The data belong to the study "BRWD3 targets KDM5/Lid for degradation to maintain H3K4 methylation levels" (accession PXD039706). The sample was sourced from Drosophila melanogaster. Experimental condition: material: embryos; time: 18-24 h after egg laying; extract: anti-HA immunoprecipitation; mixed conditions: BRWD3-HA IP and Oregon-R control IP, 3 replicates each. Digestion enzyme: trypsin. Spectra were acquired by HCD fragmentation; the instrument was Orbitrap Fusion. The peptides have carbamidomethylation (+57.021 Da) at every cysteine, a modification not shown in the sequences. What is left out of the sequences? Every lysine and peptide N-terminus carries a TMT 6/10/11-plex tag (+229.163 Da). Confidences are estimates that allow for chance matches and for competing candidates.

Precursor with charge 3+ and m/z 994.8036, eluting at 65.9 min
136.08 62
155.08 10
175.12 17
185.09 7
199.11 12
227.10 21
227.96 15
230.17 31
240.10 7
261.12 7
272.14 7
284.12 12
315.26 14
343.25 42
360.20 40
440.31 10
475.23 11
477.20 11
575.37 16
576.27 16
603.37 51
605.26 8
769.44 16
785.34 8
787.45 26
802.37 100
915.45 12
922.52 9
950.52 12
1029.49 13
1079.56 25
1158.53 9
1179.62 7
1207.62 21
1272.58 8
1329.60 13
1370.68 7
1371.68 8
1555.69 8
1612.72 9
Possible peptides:
1) LPYPSYEQYGPEGNENLPETDANR (0.99)
Modifications: only the fixed ones; Elemental formula: C128[13C]4H193N32[15N]O46; Calculated mass: 2981.3882 Da; Bonds covered: 19 of 23; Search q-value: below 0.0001; Protein: Glutactin (Glt, P33438); Organism: Drosophila melanogaster; Order taken from the database: P4-S5, P11-E12, P18-E19, A22-N23
Peak identities:
136.08  Imm-Y
155.08  GP internal
175.12  y1
185.09  PS internal
199.11  PE-CO internal
227.10  PE internal
230.17  cleaved tag
261.12  PY internal
272.14  y2-NH3
284.12  GPE internal
315.26  a1
343.25  b1
360.20  y3
440.31  b2
475.23  y4
477.20  PSYE internal
575.37  a3
576.27  y5
603.37  b3
605.26  PSYEQ internal
769.44  b5-H2O
785.34  y7-NH3
787.45  b5
802.37  y7
915.45  y8
922.52  a6
950.52  b6
1029.49  y9
1079.56  b7
1158.53  y10
1179.62  a8
1207.62  b8
1272.58  y11
1329.60  y12
1370.68  b9
1371.68  b9+i
1555.69  y14
1612.72  y15